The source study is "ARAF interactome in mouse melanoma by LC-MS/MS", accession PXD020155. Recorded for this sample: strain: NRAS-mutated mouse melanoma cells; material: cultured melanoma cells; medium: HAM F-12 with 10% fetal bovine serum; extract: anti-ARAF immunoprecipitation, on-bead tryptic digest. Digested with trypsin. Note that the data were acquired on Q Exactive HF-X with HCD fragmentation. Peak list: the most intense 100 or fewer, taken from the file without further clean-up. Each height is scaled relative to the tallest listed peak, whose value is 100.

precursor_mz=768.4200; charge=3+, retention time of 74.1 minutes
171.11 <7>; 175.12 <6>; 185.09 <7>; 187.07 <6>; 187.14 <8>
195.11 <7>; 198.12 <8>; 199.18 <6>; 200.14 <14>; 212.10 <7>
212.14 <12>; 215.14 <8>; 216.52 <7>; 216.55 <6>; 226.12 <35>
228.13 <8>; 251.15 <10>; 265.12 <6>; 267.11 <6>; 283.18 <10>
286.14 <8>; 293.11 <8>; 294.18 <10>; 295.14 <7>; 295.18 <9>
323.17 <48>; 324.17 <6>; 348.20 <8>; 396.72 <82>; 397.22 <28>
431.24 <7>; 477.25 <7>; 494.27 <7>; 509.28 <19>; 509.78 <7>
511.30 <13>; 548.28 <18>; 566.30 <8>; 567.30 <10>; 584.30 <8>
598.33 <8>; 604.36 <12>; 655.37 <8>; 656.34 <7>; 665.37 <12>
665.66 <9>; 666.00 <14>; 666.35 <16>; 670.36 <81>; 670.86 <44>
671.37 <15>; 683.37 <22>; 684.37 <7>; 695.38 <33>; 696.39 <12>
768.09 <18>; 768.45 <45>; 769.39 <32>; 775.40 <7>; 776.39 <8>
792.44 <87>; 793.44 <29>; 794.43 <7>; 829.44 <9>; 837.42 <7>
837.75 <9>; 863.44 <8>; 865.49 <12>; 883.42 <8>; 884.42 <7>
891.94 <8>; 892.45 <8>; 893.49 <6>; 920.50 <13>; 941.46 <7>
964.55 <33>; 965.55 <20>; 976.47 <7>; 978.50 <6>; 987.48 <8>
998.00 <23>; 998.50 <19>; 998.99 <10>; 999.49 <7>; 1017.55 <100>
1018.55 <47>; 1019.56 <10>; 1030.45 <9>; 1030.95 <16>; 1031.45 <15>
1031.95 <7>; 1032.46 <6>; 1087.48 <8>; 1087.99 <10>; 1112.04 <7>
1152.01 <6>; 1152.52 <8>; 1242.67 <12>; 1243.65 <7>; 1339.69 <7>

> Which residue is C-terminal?
Arginine, R.

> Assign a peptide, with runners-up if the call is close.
{"EGVLGQVPLAPPQPGAPPSPAPAR": "99%"}

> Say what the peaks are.
- 171.11: int. LG
- 175.12: y1
- 185.09: int. PS
- 187.07: b2
- 195.11: int. PP
- 198.12: int. PQ-28
- 200.14: int. QV-28
- 226.12: int. PQ
- 228.13: int. QV
- 286.14: b3
- 323.17: int. PPQ
- 324.17: int. PPQ 13C
- 348.20: y7^2
- 396.72: y8^2
- 397.22: y8^2 13C
- 477.25: int. PPQPG
- 494.27: y5-17
- 509.28: y11^2
- 509.78: y11^2 13C
- 511.30: y5
- 548.28: int. PPQPGA
- 584.30: b6
- 598.33: y6
- 665.37: b7-18
- 666.35: b7-17
- 670.36: y14^2
- 670.86: y14^2 13C
- 671.37: y14^2 13C2
- 683.37: b7
- 695.38: y7
- 696.39: y7 13C
- 792.44: y8
- 793.44: y8 13C
- 920.50: y10
- 964.55: b10
- 965.55: b10 13C
- 1017.55: y11
- 1018.55: y11 13C
- 1019.56: y11 13C2
- 1242.67: y13

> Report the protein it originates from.
Protein PRRC2A (Prrc2a, Q7TSC1), residues 1127 to 1150.

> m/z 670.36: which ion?
m/z 670.36 corresponds to y14^2, i.e. the last 14 residues (PPQPGAPPSPAPAR), charge 2+.

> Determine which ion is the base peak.
The identity of the m/z 1017.55 peak is y11: the last 11 residues (PGAPPSPAPAR), charge 1+.